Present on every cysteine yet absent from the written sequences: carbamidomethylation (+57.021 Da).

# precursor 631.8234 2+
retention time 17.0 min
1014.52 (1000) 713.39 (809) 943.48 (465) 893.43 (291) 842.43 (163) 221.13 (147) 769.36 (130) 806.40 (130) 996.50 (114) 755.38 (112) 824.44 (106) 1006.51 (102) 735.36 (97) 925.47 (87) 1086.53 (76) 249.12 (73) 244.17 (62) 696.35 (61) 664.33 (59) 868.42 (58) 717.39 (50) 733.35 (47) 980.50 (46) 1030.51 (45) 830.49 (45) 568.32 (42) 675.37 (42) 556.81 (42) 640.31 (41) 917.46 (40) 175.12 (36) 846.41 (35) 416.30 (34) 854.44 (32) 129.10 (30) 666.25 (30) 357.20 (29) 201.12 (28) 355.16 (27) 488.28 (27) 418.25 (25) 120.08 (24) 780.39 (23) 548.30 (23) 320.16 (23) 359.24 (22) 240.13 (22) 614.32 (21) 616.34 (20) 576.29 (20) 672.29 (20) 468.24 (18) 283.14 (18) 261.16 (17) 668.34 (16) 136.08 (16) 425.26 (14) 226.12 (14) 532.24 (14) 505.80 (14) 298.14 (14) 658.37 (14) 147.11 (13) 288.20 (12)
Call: TFATEPQEIAR
Match confidence: firm, 99%
Formula: C55H87N15O19; Calculated monoisotopic mass: 1261.6303 Da; Error: +1.6 ppm; Bond coverage: 8 of 10; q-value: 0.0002; Order not fixed by the main ion series: T1-F2, I9-A10
Peak assignments:
1014.52 (1000)[y9] 713.39 (809)[y6] 943.48 (465)[y8] 893.43 (291)[unassigned] 842.43 (163)[y7] 221.13 (147)[a2] 769.36 (130)[unassigned] 806.40 (130)[unassigned] 996.50 (114)[y9-H2O] 755.38 (112)[unassigned] 824.44 (106)[unassigned] 1006.51 (102)[unassigned] 735.36 (97)[unassigned] 925.47 (87)[y8-H2O] 1086.53 (76)[unassigned] 249.12 (73)[b2] 244.17 (62)[unassigned] 696.35 (61)[unassigned] 664.33 (59)[unassigned] 868.42 (58)[unassigned] 717.39 (50)[unassigned] 733.35 (47)[unassigned] 980.50 (46)[unassigned] 1030.51 (45)[unassigned] 830.49 (45)[unassigned] 568.32 (42)[unassigned] 675.37 (42)[unassigned] 556.81 (42)[unassigned] 640.31 (41)[unassigned] 917.46 (40)[unassigned] 175.12 (36)[y1] 846.41 (35)[unassigned] 416.30 (34)[unassigned] 854.44 (32)[unassigned] 129.10 (30)[unassigned] 666.25 (30)[unassigned] 357.20 (29)[y6^2+] 201.12 (28)[unassigned] 355.16 (27)[int EPQ] 488.28 (27)[y4] 418.25 (25)[unassigned] 120.08 (24)[immonium F] 780.39 (23)[unassigned] 548.30 (23)[unassigned] 320.16 (23)[b3] 359.24 (22)[y3] 240.13 (22)[unassigned] 614.32 (21)[unassigned] 616.34 (20)[y5] 576.29 (20)[unassigned] 672.29 (20)[unassigned] 468.24 (18)[unassigned] 283.14 (18)[unassigned] 261.16 (17)[unassigned] 668.34 (16)[unassigned] 136.08 (16)[unassigned] 425.26 (14)[unassigned] 226.12 (14)[int PQ] 532.24 (14)[b5-H2O] 505.80 (14)[unassigned] 298.14 (14)[unassigned] 658.37 (14)[unassigned] 147.11 (13)[unassigned] 288.20 (12)[unassigned]
Probably co-isolated: GTVLSAASESVSR [z=2] - y6 664.33, y7 735.36, y8 806.40, y9 893.43

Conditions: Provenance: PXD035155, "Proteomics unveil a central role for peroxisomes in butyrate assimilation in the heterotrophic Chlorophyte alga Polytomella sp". The sample originates from Polytomella sp. SAG 198.80. Sample details: strain: SAG 198.80; material: cells; medium: HAP medium with acetate (1 gC/L); time: exponential growth phase. Proteins were subjected to digestion with trypsin. MS/MS acquired on Q Exactive HF.